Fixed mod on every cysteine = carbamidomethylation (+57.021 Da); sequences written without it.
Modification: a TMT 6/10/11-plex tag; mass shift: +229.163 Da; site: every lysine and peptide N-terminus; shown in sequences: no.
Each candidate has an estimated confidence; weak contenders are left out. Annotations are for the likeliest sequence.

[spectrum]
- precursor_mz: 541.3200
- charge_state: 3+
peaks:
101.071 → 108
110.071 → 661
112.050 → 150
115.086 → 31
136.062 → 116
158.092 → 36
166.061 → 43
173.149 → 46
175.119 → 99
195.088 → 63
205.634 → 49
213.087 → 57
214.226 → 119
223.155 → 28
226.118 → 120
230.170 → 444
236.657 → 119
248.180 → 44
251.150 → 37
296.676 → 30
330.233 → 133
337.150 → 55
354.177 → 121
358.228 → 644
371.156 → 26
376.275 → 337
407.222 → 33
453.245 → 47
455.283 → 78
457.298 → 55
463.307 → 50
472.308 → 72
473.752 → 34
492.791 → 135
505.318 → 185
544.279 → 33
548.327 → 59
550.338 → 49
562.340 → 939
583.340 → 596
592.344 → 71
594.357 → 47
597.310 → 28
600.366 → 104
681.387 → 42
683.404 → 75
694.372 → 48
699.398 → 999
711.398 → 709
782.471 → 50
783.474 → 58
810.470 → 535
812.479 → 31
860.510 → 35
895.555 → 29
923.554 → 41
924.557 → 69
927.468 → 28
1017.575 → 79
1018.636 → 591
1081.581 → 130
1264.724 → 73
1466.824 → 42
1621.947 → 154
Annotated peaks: 376.275: y(1) +K, 505.318: y(2) +E, 562.340: y(3) +G, 699.398: y(4) +H, 812.479: y(5) +I, 1264.724: y(9), 358.228: b(1) +Q, 455.283: b(2) +P, 583.340: b(3) +Q, 711.398: b(4) +Q, 810.470: b(5) +V, 923.554: b(6) +I, 681.387: y(4)-H2O, 694.372: b(4)-NH3, 330.233: a(1), 683.404: a(4), 782.471: a(5), 895.555: a(6), 1621.947: precursor, 195.088: internal HG, 223.155: internal IH-CO, 226.118: internal PQ, 251.150: internal IH, 354.177: internal PQQ, 453.245: internal PQQV, 101.071: Q immonium, 110.071: H immonium, 230.170: intact tag
Match: QPQQVIHGEK - almost certain, 99%
Mods: only the fixed ones
Elemental formula: C66[13C]8H122N18[15N]2O20
Monoisotopic mass: 1620.9353 Da
Precursor error: +1.7 ppm
Matched intensity: 72%
Bond coverage: 9 of 9
Protein match: Integrin alpha-3 (ITGA3, P26006)
Taxon: Homo sapiens
Neutral mass: 1620.938 Da
Order not shown by the fragments: none

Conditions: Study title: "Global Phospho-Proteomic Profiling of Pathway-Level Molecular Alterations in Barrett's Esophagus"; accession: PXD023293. Taxon: Homo sapiens. Sample details: material: esophageal biopsy; multiplexed: Barrett's esophagus, paired adjacent normal and non-Barrett's control biopsies. Enzymatic digestion was performed using trypsin. Recorded on Q Exactive HF-X. Fragment peaks have been charge-reduced to 1+ wherever their charge could be determined.